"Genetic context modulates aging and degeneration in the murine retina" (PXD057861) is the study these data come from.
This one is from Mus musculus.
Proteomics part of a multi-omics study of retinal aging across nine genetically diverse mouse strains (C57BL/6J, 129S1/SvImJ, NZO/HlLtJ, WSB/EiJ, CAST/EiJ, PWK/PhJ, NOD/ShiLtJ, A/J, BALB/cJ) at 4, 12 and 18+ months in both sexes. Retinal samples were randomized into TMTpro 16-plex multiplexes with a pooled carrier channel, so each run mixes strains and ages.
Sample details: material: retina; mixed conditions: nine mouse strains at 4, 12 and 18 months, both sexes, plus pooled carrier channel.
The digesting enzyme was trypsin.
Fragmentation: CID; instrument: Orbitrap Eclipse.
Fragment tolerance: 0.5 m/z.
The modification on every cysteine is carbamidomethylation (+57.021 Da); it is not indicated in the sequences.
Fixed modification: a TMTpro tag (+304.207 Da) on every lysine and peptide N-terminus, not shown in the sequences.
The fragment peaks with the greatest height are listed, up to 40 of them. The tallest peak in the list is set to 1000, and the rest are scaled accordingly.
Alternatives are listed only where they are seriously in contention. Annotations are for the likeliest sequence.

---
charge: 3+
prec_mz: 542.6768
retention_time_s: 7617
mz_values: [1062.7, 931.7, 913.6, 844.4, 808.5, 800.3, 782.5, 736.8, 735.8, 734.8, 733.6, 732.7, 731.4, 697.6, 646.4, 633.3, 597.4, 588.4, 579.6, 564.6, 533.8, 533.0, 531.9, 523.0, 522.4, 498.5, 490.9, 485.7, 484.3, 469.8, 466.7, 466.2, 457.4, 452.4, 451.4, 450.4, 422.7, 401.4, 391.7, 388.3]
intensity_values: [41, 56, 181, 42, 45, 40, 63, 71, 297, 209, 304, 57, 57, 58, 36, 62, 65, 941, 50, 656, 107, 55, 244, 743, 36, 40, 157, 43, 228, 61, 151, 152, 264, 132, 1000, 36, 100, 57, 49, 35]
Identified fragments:
  451.4 y(1)
  588.4 b(8)++
  523.0 b(7)-H2O++
  564.6 y(2)
  457.4 b(6)-H2O++
  484.3 y(6)++
  913.6 b(6)-H2O
  466.2 b(6)++
  452.4 y(1) isotope
  422.7 b(5)++
  782.5 y(4)
  731.4 b(4)
  931.7 b(6)
  579.6 b(8)-H2O++
  844.4 b(5)
  1062.7 b(7)
Ranking:
* LELALSMIK: 99%
Mods: only the fixed ones
Precursor error: +0.2 ppm
Explained intensity: 67%
Bonds covered: 6 of 8
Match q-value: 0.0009
Observed mass: 1625.009 Da
Stretches of unproven order: L1-L3